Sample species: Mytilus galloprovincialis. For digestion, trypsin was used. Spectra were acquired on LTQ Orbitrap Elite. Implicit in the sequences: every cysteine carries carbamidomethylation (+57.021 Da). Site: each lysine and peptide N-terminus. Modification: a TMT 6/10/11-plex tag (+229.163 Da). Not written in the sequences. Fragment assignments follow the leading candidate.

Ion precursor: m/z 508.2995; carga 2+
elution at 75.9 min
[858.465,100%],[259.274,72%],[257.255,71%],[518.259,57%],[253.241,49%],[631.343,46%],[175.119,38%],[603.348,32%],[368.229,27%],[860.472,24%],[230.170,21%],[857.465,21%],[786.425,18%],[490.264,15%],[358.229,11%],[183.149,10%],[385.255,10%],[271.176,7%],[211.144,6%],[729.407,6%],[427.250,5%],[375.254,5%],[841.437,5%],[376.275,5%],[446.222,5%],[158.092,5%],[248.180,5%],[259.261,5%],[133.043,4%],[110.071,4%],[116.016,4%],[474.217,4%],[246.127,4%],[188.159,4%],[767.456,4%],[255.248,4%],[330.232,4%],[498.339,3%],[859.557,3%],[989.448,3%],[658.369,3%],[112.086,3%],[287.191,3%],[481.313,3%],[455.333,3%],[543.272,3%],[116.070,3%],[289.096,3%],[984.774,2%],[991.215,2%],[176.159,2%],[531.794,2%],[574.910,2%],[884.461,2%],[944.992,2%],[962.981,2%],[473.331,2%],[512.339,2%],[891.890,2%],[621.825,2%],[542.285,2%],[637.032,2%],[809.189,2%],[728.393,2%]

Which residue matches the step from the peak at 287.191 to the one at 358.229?
Between the peaks lies a gap of 71.038, matching alanine (A), for which the residue mass is 71.037.

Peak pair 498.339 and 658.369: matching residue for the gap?
Observed difference: 160.030. Matching residue: cysteine (C) with carbamidomethylation. Residue mass: 160.031.

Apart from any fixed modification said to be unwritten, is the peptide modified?
Modifications to report: none.

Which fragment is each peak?
y1 at 175.12, y3 at 385.26, y4 at 498.34, y5 at 658.37, y6 at 729.41, b1 at 287.19, b2 at 358.23, b3 at 518.26, b4 at 631.34, b5 at 728.39, y1-NH3 at 158.09, y2-NH3 at 271.18, y3-NH3 at 368.23, y4-NH3 at 481.31, a2 at 330.23, a3 at 490.26, a4 at 603.35, R-NH3 immonium at 112.09, C(cam) immonium at 133.04, cleaved tag at 230.17

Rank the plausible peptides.
GACIPLR [99%]